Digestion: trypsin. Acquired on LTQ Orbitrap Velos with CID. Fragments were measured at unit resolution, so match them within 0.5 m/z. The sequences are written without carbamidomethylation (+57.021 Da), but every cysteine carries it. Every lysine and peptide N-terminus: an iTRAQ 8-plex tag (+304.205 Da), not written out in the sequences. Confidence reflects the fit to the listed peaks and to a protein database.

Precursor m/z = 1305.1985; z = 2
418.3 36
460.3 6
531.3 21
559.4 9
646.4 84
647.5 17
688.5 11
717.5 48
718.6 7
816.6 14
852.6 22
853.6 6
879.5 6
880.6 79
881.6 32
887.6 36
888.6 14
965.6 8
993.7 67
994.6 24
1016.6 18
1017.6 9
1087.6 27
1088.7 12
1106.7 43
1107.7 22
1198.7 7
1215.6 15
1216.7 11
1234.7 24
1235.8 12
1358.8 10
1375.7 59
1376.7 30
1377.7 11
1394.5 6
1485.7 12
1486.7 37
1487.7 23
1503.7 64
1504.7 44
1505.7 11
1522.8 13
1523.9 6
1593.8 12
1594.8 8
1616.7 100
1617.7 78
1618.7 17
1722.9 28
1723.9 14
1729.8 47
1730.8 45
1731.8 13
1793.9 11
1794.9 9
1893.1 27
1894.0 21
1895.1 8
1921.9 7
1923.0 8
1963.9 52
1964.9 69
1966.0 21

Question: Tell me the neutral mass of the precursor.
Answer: Using (m/z − 1.00728) × 2, the mass is 2608.382 Da.

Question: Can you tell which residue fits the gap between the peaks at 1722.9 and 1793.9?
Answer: The distance between the peaks is 71.0, which fits the residue mass of alanine (A), 71.0.

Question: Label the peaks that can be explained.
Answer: 460.3 is y4 | 559.4 is y5 | 816.6 is y7 | 887.6 is y8 | 1016.6 is y9 | 1087.6 is y10 | 1215.6 is y11 | 1375.7 is y12 | 1503.7 is y13 | 1616.7 is y14 | 1729.8 is y15 | 1893.1 is y16 | 1963.9 is y17 | 418.3 is b1 | 531.3 is b2 | 646.4 is b3 | 717.5 is b4 | 880.6 is b5 | 993.7 is b6 | 1106.7 is b7 | 1234.7 is b8 | 1522.8 is b10 | 1593.8 is b11 | 1722.9 is b12 | 1793.9 is b13 | 1921.9 is b14 | 1198.7 is y11-NH3 | 1485.7 is y13-H2O | 1486.7 is y13-NH3 | 852.6 is a5 | 965.6 is a6 | 688.5 is y6 or y12++ | 647.5 is b3 M+1 | 718.6 is b4 M+1 | 881.6 is b5 M+1 | 888.6 is y8 M+1 | 994.6 is b6 M+1 | 1017.6 is y9 M+1 | 1107.7 is b7 M+1 | 1235.8 is b8 M+1 | 1376.7 is y12 M+1 | 1487.7 is y13-NH3 M+1 | 1504.7 is y13 M+1 | 1523.9 is b10 M+1 | 1594.8 is b11 M+1 | 1617.7 is y14 M+1 | 1723.9 is b12 M+1 | 1730.8 is y15 M+1 | 1794.9 is b13 M+1 | 1894.0 is y16 M+1 | 1923.0 is b14 M+1 | 1964.9 is y17 M+1

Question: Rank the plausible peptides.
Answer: LIDAYIIQCQAEAQEVTIAR (high)

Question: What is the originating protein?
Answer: BRO1 domain-containing protein BROX (Brox, Q4V8K5, Rattus norvegicus), residues 179 to 198.

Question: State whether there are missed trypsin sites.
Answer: No missed sites.

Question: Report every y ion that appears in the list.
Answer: y4, y5, y7, y8, y9, y10, y11, y12, y13, y14, y15, y16 and y17.